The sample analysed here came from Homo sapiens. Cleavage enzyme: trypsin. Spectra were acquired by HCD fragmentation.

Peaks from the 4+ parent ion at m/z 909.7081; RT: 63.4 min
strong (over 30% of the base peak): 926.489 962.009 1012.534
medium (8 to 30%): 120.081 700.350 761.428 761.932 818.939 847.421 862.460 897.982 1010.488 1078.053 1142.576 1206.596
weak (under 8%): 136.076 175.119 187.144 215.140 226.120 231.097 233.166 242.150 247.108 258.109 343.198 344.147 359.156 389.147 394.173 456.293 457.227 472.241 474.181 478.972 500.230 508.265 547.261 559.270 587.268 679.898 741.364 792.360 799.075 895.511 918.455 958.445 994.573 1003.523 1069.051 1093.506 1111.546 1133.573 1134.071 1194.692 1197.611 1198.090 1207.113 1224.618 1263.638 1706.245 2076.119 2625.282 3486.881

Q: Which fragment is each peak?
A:
  120.081 Imm-F
  136.076 Imm-Y
  175.119 y1
  187.144 TL-CO internal
  215.140 TL internal
  226.120 b2-H2O
  242.150 LQ internal
  258.109 QE internal
  343.198 TLQ internal
  344.147 DDI internal
  359.156 b3
  389.147 QEM internal
  456.293 y4
  457.227 DDIL internal
  472.241 KDDI internal
  474.181 b4
  547.261 b9-H2O++
  559.270 a5
  587.268 b5
  679.898 y12++
  700.350 b6
  741.364 b12++
  761.428 y13++
  761.932 y13++ M+1
  818.939 y14++
  847.421 b7
  862.460 y15++
  895.511 y8-NH3
  897.982 y16++
  926.489 y17++
  962.009 y18++
  994.573 y9-NH3
  1003.523 y19-H2O++
  1010.488 b8
  1012.534 y19++
  1069.051 y20-H2O++
  1078.053 y20++
  1133.573 y21-H2O++
  1134.071 y21-NH3++
  1142.576 y21++
  1194.692 y11-NH3
  1197.611 y22-H2O++
  1198.090 y22-NH3++
  1206.596 y22++
  1224.618 b10

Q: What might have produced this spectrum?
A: DKDDILFYTLQEMTAGASDYFSLVSVNRPALR
Probability: 0.99

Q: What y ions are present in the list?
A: y1, y4, y12, y13, y14, y15, y16, y17, y18, y19, y20, y21 and y22.

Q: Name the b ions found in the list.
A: b3, b4, b5, b6, b7, b8, b10 and b12.

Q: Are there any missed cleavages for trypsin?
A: 1 missed: after K2.

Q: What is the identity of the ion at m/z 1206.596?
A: The peak at m/z 1206.596 is the ion y22++, which here means the last 22 residues (QEMTAGASDYFSLVSVNRPALR), charge 2+.